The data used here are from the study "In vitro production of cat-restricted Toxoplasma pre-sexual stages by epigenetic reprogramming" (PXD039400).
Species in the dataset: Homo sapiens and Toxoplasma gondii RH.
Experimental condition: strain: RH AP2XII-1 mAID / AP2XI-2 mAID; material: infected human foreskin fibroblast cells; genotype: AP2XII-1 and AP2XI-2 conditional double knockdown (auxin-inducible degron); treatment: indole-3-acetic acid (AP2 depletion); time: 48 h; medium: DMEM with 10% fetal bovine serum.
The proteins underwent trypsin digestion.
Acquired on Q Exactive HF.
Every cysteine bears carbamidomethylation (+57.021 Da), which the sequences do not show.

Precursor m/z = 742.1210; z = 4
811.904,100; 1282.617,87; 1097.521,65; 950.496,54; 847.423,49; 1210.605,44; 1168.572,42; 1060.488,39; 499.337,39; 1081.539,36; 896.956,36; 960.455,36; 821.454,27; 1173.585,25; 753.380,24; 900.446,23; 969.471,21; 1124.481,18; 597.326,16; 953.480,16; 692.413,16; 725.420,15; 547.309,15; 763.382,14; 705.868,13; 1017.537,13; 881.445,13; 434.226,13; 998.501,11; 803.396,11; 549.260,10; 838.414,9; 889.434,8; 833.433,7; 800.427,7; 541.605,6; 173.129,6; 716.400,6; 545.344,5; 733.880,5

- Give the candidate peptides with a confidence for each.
  VVGVDPGEFCIVAPDTVIHCEGDPVKR (99%)

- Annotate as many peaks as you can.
  - 811.904: y14++
- 1282.617: b24++
- 1097.521: y9
- 847.423: y15++
- 1210.605: y10
- 1060.488: b10
- 499.337: y4
- 896.956: y16++
- 960.455: y8
- 753.380: b8
- 900.446: b9
- 763.382: y13++
- 705.868: y12++
- 803.396: y14-NH3++
- 549.260: y9++
- 838.414: y15-H2O++
- 800.427: y7
- 541.605: y14+++

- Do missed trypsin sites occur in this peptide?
  The count is 1, after K26.

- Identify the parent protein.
  Cell division protein CDC48CY (TGVEG_273090, B9PFU8, Toxoplasma gondii), residues 172 to 198; the same sequence is also encoded elsewhere (other genes: 1).

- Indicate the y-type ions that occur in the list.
  y4, y7, y8, y9, y10, y12, y13, y14, y15 and y16.

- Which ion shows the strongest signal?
  The m/z 811.904 peak is y14++, meaning the last 14 residues (PDTVIHCEGDPVKR), charge 2+.